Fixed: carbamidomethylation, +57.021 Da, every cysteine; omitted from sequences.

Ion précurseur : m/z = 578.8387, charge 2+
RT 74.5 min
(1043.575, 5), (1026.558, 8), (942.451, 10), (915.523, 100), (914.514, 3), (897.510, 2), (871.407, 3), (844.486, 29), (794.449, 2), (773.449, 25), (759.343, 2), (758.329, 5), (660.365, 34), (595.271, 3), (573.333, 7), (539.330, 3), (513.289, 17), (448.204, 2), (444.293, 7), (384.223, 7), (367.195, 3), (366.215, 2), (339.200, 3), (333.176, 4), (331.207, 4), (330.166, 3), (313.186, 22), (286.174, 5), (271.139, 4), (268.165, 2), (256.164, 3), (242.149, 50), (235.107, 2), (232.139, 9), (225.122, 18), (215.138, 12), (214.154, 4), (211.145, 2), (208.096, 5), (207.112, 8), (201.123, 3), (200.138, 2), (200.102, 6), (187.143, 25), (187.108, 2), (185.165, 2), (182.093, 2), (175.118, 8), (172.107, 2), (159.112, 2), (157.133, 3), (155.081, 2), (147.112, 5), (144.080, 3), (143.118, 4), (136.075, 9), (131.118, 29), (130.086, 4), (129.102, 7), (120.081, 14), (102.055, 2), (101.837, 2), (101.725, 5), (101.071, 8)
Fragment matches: 175.118 y1 | 232.139 y2 | 331.207 y3 | 444.293 y4 | 573.333 y5 | 660.365 y6 | 773.449 y7 | 844.486 y8 | 915.523 y9 | 1043.575 y10 | 242.149 b2 | 313.186 b3 | 384.223 b4 | 897.510 y9-H2O | 1026.558 y10-NH3 | 513.289 y10-H2O(2+) | 225.122 b2-NH3 | 366.215 b4-H2O | 367.195 b4-NH3 | 214.154 a2 | 172.107 internal-QA-CO | 200.102 internal-QA | 201.123 internal-LS | 256.164 internal-AAL | 271.139 internal-QAA | 330.166 internal-LSE | 101.071 immonium Q | 102.055 immonium E
Peptide: IQAALSELVGR 0.99
Modified residues: none; Chemical formula: C50H89N15O16; Precursor mass error: +1.4 ppm; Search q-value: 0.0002

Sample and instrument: Source species: Marchantia polymorpha. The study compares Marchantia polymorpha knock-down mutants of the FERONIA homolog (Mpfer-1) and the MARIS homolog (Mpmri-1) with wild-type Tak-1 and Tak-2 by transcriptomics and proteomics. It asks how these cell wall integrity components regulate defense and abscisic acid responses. Experimental condition: run type: fraction series; material: thallus with rhizoids; pooled conditions: Tak-1, Tak-2, Mpfer-1, Mpmri-1; extract: strong cation exchange fractionation; fraction: SCX fraction 7. Digestion: trypsin. Data were collected with HCD fragmentation on Q Exactive Plus.